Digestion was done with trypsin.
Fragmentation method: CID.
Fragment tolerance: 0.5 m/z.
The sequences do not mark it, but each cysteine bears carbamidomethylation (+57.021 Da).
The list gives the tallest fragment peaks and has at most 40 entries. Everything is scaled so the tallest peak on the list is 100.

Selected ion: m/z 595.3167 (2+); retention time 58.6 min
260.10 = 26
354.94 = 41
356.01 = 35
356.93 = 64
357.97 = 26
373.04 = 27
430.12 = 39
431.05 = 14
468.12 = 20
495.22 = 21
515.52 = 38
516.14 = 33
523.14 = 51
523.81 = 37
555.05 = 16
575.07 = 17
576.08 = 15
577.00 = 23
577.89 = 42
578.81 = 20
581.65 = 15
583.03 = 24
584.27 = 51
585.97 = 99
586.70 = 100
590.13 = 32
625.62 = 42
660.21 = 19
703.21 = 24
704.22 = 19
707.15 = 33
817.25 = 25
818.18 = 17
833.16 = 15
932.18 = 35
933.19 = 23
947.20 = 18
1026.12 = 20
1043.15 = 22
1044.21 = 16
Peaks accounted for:
260.10: y2
354.94: b4-H2O or y3-H2O
373.04: b4 or y3
430.12: y4
431.05: y4 M+1
523.14: y9 2+
583.03: b6-NH3
585.97: precursor-H2O 2+
590.13: y5
703.21: y6
817.25: y7 or b8
932.18: y8
933.19: y8 M+1
1043.15: b10
1044.21: b10 M+1
Peptide call: GSLDNLCGLIK
Probability correct: 70%
Next best: GSLDNLCGLLK (confidence 30%)
Precursor neutral mass: 1188.619 Da